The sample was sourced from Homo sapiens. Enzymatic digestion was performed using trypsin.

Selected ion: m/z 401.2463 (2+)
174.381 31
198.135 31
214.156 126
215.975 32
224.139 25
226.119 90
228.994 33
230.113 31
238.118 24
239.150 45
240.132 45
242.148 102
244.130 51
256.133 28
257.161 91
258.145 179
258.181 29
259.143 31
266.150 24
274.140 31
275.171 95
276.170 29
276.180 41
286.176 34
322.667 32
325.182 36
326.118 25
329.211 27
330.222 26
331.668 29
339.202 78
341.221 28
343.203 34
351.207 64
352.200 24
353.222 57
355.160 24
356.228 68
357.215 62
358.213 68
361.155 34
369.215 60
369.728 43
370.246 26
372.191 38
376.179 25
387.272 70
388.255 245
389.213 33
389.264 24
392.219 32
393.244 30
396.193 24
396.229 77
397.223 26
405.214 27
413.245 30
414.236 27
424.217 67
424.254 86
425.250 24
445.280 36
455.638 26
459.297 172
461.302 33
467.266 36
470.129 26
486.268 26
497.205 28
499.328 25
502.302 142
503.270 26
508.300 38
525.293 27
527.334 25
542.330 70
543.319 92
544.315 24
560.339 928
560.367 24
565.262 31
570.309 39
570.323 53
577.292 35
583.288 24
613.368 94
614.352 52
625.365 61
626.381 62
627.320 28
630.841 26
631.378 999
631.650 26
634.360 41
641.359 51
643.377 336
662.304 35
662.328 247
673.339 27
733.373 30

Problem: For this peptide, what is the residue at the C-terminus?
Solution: Lysine, written K.

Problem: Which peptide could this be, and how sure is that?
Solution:
* (+57.02)-LATALQK - fairly high, 85%
* other - very low, 15%

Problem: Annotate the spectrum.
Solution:
mz,ion
214.156,a2
224.139,b2-H2O
226.119,int. ATA-H2O
242.148,b2
244.130,int. ATA
257.161,y2-H2O
258.145,y2-NH3
275.171,y2
286.176,int. TAL
325.182,b3-H2O
343.203,b3
357.215,int. ATAL
370.246,y3-H2O
388.255,y3
396.229,b4-H2O
414.236,b4
459.297,y4
542.330,y5-H2O
543.319,y5-NH3
560.339,y5
613.368,y6-H2O
614.352,y6-NH3
631.378,y6

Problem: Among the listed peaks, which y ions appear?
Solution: y2, y3, y4, y5 and y6.

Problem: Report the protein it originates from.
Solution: Tropomyosin beta chain (TPM2, P07951), residues 106 to 112 (not unique: other genes encoding it, 3).

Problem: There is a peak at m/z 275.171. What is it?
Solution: Identity of m/z 275.171: y2 - the last 2 residues (QK), charge 1+.